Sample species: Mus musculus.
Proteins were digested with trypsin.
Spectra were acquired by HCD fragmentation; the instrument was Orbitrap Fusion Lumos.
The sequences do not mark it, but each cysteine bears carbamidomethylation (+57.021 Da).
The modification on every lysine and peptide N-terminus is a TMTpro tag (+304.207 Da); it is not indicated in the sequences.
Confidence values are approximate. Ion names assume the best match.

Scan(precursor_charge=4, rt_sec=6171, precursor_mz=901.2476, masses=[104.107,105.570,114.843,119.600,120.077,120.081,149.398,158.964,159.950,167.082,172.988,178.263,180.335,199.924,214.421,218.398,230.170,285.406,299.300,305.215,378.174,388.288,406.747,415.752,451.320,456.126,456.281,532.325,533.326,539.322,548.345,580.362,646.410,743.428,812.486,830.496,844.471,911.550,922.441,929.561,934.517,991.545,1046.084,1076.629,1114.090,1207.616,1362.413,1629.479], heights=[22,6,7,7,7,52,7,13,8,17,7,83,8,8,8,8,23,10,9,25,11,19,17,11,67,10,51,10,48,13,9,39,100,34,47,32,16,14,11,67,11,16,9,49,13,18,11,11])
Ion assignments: 451.320 [y1], 580.362 [y2], 743.428 [y3], 844.471 [y4], 991.545 [y5], 934.517 [y10^2], 1114.090 [y14^2], 533.326 [b2], 646.410 [b3], 830.496 [b5], 929.561 [b6], 1076.629 [b7], 812.486 [b5-H2O], 911.550 [b6-H2O], 120.081 [Imm-F], 305.215 [tag ion]
Candidates:
- IDIPSVFIGESSANSLKDEFTYEK (prob. 0.99)
PTMs: only the fixed ones
Error: +6.3 ppm
Share of listed intensity explained: 57%
Bond coverage: 12 of 23
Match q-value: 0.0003
Order not fixed by the main ion series: I1-D2, P4-S5, I8-E10, S11-N14, S15-E19